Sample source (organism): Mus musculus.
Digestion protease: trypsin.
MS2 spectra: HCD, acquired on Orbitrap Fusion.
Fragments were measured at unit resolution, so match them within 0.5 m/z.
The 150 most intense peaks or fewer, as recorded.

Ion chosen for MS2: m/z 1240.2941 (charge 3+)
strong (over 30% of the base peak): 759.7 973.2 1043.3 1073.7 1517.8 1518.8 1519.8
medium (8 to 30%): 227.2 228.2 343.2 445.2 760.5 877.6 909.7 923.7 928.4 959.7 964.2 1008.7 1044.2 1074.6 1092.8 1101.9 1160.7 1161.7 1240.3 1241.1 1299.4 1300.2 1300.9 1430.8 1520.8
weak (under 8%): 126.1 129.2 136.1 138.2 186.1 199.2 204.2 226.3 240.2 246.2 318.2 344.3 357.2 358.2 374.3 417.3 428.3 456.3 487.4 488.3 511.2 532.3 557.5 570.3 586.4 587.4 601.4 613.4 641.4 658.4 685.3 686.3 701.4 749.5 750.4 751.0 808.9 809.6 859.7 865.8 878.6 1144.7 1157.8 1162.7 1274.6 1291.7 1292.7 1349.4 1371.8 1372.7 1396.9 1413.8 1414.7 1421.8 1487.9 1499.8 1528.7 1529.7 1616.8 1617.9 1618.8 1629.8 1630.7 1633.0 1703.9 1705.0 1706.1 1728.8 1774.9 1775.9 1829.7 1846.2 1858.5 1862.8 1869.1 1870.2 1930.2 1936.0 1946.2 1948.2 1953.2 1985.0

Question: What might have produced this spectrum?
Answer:
  VQDINDNEPKFLDGPYVASVPEMSPVGAYVLQVK, firm

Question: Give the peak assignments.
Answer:
  1517.8 y_14 or y_28++
  759.7 y_14++
  1043.3 b_19-H2O++
  973.2 b_17++
  1073.7 y_10
  1008.7 b_18++
  1092.8 b_20-H2O++
  1074.6 y_10 iso1
  1160.7 y_11
  923.7 b_16++
  1161.7 y_11 iso1
  343.2 b_3
  1101.9 b_20++
  928.4 b_8
  959.7 y_9-NH3
  228.2 b_2 or y_2-H2O
  964.2 b_17-H2O++
  877.6 y_8
  586.4 y_5
  1291.7 y_12
  487.4 y_4
  456.3 b_4
  1413.8 b_12
  1529.7 b_13 iso1
  749.5 y_6
  878.6 y_8 iso1
  246.2 y_2
  1528.7 b_13
  357.2 y_3-NH3
  685.3 b_6
  374.3 y_3
  1421.8 b_26++
  1144.7 y_22-H2O++
  587.4 y_5 iso1
  570.3 b_5
  1414.7 b_12 iso1
  1703.9 y_16
  1705.0 y_16 iso1
  129.2 y_1-H2O
  1499.8 y_14-H2O
  686.3 b_6 iso1
  136.1 Y immonium
  1774.9 y_17

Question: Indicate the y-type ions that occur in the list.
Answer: y2, y3, y4, y5, y6, y8, y10, y11, y12, y14, y16 and y17.

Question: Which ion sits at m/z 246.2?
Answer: That's y_2 at m/z 246.2, in other words the last 2 residues (VK), charge 1+.

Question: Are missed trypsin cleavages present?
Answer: Yes, 1; the enzyme did not cut after K10.

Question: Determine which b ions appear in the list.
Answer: b3, b4, b5, b6, b8, b12, b13, b16, b17, b18, b20 and b26.